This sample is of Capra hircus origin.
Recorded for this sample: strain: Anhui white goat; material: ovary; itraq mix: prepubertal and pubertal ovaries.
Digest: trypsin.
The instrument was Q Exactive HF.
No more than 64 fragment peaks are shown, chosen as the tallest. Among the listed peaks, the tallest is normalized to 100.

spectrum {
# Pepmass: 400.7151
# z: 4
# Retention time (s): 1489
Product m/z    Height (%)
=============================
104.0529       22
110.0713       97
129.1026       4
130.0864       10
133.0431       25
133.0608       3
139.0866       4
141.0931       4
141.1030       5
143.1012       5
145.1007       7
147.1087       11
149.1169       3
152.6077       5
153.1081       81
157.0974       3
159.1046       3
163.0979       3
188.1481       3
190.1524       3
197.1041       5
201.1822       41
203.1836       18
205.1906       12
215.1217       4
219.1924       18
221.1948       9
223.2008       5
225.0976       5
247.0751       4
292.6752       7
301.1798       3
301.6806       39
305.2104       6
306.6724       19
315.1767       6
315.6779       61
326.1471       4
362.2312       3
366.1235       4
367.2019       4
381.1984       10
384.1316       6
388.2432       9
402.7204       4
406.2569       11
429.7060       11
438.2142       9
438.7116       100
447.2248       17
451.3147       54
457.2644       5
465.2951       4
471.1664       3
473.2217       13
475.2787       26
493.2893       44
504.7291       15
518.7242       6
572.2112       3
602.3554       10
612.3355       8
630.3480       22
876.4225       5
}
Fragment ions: y1 = 451.3147, b1 = 406.2569, b2 = 493.2893, b3 = 630.3480, b3++ = 315.6779, b4++ = 381.1984, b5 = 876.4225, b5++ = 438.7116, b6++ = 518.7242, b2-H2O = 475.2787, b3-H2O = 612.3355, b3-H2O++ = 306.6724, b5-H2O++ = 429.7060, a2 = 465.2951, a3 = 602.3554, SH-CO internal = 197.1041, SH internal = 225.0976, MD internal = 247.0751, HMD internal = 384.1316, SHMD internal = 471.1664, Imm-M = 104.0529, Imm-H = 110.0713, Imm-C(cam) = 133.0431, intact tag = 305.2104
Potential peptides:
1) [iTRAQ8plex]-TSHMDC[Carbamidomethyl]IK[iTRAQ8plex] (99%)
Modifications: an iTRAQ 8-plex tag on the N-terminus, carbamidomethylation on C6 and an iTRAQ 8-plex tag on K8 | Chemical formula: C53[13C]14H114N18[15N]2O20S2 | Precursor error: -3.6 ppm | Intensity explained: 58% | Order taken from the database: none